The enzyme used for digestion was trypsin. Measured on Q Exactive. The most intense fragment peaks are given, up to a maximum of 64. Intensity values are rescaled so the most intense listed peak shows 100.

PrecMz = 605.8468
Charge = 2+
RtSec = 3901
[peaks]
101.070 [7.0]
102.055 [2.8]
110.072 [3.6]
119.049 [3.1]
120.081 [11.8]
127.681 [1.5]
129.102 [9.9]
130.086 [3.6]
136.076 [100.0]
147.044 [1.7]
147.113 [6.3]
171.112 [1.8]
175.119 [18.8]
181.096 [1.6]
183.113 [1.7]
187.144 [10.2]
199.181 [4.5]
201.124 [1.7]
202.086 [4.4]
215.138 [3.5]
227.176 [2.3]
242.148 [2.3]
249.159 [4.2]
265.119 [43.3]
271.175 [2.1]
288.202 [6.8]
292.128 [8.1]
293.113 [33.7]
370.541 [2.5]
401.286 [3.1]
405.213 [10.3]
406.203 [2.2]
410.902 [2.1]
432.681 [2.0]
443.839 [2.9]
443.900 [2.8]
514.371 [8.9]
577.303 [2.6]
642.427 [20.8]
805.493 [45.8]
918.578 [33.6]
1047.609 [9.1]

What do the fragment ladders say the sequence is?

The precursor m/z of 605.8468 at charge 2+ translates to a neutral mass of 1209.679 Da.

y series, reading in from the C-terminus, initial value water plus a proton (19.018):
y1 175.119: +156.101 = R
y2 288.202: +113.083 = L/I
y3 401.286: +113.084 = L/I
y4 514.371: +113.085 = L/I
y5 642.427: +128.056 = Q
y6 805.493: +163.066 = Y
y7 918.578: +113.085 = L/I
y8 1047.609: +129.031 = E
Intact peptide (MH+) less the final y ion: 163.08 = Y

b series, read from the N-terminus, starting from a proton (1.007):
b2 293.113: +292.106 = a gap, perhaps E + Y
b3 406.203: +113.090 = L/I

Sequence matched: YEIYQLIIR (theoretical mass 1209.676 Da). Telling L from I takes more than these masses.

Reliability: high
Peaks accounted for: imm Y = 136.076 | y6+ = 805.493 | a2+ = 265.119 | b2+ = 293.113 | y7+ = 918.578 | y5+ = 642.427 | y1+ = 175.119 | int IYQ = 405.213 | y8+ = 1047.609 | y4+ = 514.371 | int YQ = 292.128 | imm Q = 101.070 | y2+ = 288.202 | int LI-CO = 199.181 | y3+ = 401.286 | imm E = 102.055 | int LI = 227.176 | int QL = 242.148 | b3+ = 406.203 | y2-NH3+ = 271.175